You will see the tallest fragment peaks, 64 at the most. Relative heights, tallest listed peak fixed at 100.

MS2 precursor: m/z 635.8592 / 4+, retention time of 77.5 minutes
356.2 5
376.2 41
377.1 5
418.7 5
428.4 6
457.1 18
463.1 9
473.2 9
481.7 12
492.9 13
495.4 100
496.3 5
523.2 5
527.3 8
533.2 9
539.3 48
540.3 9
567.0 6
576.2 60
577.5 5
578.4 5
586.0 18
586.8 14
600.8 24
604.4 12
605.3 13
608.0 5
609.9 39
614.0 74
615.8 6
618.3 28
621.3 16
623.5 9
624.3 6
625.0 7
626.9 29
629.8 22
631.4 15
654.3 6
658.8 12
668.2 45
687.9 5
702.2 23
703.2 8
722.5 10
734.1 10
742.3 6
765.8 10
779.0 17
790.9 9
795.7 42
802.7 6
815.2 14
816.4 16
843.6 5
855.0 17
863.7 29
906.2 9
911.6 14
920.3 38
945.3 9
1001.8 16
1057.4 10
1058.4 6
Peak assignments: 376.2: y(1)+, 539.3: y(2)+, 702.2: y(3)+, 815.2: y(4)+, 1057.4: y(6)+, 586.8: y(7)++, 779.0: y(10)++, 843.6: y(11)++, 428.4: b(5)++, 492.9: b(6)++, 742.3: b(10)++, 495.4: b(10)+++, 863.7: b(12)++, 576.2: b(12)+++, 920.3: b(13)++, 1001.8: b(14)++, 668.2: b(14)+++, 618.3: b(8)-H2O++, 457.1: b(9)+++ or a(2)+, 722.5: y(9)++ or b(15)+++, 631.4: p-H2O++++, 377.1: y(1)+ 13C, 540.3: y(2)+ 13C, 703.2: y(3)+ 13C, 1058.4: y(6)+ 13C
ID: (+229.16)-RVQLEELRDDLELYYK(+229.16)
ID confidence: near certain, 99%
Molecular formula: C109[13C]8H188N26[15N]2O34
Mass error: +1.0 ppm
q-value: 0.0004
Protein's organism: Mus musculus
Measured neutral mass: 2539.408 Da
Order not shown by the fragments: R1-E5, L7-D9, L11-E12

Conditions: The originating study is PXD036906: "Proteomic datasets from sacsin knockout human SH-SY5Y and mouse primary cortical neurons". The sample was taken from Mus musculus. Digestion protease: trypsin. The fragmentation method was CID. The fragment scans are low resolution (about ±0.5 m/z).